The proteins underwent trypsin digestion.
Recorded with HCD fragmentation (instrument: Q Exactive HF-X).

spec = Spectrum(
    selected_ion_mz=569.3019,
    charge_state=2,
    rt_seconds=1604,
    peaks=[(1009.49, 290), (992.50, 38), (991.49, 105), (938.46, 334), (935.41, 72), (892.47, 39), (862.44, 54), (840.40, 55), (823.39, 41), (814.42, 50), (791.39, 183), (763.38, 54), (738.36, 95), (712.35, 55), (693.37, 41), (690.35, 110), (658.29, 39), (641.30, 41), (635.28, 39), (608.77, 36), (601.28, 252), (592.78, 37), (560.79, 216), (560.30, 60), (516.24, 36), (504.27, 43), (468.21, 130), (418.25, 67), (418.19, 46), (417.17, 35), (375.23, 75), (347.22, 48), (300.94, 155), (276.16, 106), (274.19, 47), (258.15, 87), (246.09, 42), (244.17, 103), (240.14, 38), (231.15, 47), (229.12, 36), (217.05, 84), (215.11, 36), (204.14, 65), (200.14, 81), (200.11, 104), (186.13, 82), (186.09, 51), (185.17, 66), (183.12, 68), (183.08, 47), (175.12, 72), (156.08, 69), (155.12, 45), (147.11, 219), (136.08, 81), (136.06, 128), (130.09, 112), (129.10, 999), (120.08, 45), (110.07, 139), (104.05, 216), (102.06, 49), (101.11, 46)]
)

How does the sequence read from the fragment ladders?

A precursor at m/z 569.3019 with charge 2+ means a neutral mass of 1136.589 Da.

y ladder, read from the C-terminal end, beginning with water plus a proton (19.018):
y1 147.11: +128.09 = K
y2 276.16: +129.05 = E
y3 375.23: +99.07 = V
y4 504.27: +129.04 = E
y? 690.35: +186.08 = tentatively W, or A + D, or E + G, order unknown
y? 791.39: +101.04 = T
y? 938.46: +147.07 = F
y? 1009.49: +71.03 = A
What remains between the final y ion and the whole peptide (MH+)? 128.11 = K

b-ion ladder, read starting at the N-terminus, from a single proton (1.007):
b2 200.14: +199.13 = tentatively A + K, order unknown
b3 347.22: +147.08 = F
b? 763.38: +416.16 = unidentified residues
b? 862.44: +99.06 = V
b? 991.49: +129.05 = E
Spacing between the final b ion and MH+ minus water: 128.10 = K

Result: KAFT{186.08}EVEK, incomplete where a mass is shown.

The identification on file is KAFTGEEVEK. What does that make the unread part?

- GE: calculated 186.064, observed 186.08
The peptide's calculated mass is 1136.571 Da.

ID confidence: 0.99
Identified fragments: [(101.11, "a1"), (102.06, "imm E"), (120.08, "imm F"), (129.10, "y1-H2O"), (130.09, "y1-NH3"), (147.11, "y1"), (183.12, "b2-NH3"), (200.14, "b2"), (258.15, "y2-H2O"), (276.16, "y2"), (347.22, "b3"), (375.23, "y3"), (417.17, "internal-TGEE"), (504.27, "y4"), (560.30, "precursor-H2O++"), (560.79, "precursor-NH3++"), (690.35, "y6"), (763.38, "b7"), (791.39, "y7"), (862.44, "b8"), (938.46, "y8"), (991.49, "b9"), (1009.49, "y9")]